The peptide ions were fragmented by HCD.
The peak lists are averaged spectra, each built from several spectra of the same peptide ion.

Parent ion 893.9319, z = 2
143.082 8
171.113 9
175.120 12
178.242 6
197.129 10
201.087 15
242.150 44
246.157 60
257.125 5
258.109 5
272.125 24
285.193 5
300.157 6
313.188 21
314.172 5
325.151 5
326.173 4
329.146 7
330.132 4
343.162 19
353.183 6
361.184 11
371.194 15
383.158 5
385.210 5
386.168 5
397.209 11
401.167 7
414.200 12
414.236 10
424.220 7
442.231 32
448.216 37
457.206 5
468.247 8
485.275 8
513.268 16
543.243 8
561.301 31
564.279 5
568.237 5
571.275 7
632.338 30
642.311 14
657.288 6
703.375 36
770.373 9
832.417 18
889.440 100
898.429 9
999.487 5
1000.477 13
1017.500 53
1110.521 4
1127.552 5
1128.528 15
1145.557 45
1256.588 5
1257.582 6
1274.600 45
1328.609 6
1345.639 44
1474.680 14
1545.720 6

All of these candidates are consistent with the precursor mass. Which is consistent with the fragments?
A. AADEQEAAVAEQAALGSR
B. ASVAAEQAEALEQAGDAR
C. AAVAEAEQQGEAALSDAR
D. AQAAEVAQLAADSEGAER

AAVAEAEQQGEAALSDAR, labeled C.

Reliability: almost certain, 99%
Fragment matches: {"y1": 175.120, "y2": 246.157, "y3": 361.184, "y4": 448.216, "y5": 561.301, "y6": 632.338, "y7": 703.375, "y8": 832.417, "y9": 889.440, "y10": 1017.500, "y11": 1145.557, "y12": 1274.600, "y13": 1345.639, "y14": 1474.680, "y15": 1545.720, "b2": 143.082, "b3": 242.150, "b4": 313.188, "b5": 442.231, "b6": 513.268, "b7": 642.311, "b8": 770.373, "b9": 898.429, "y10-H2O": 999.487, "y10-NH3": 1000.477, "y11-H2O": 1127.552, "y11-NH3": 1128.528, "y11-H2O^2+": 564.279, "y12-H2O": 1256.588, "y12-NH3": 1257.582, "y13-NH3": 1328.609, "b5-H2O": 424.220, "a4": 285.193, "a5": 414.236, "a6": 485.275, "internal AV": 171.113, "internal AE": 201.087, "internal QQ": 257.125, "internal EQ": 258.109, "internal AEA": 272.125, "internal VAE": 300.157, "internal AEQ": 329.146, "internal EAE": 330.132, "internal AVAE": 371.194, "internal EAAL": 385.210, "internal EQQ": 386.168, "internal AEAE": 401.167, "internal AEQQ": 457.206}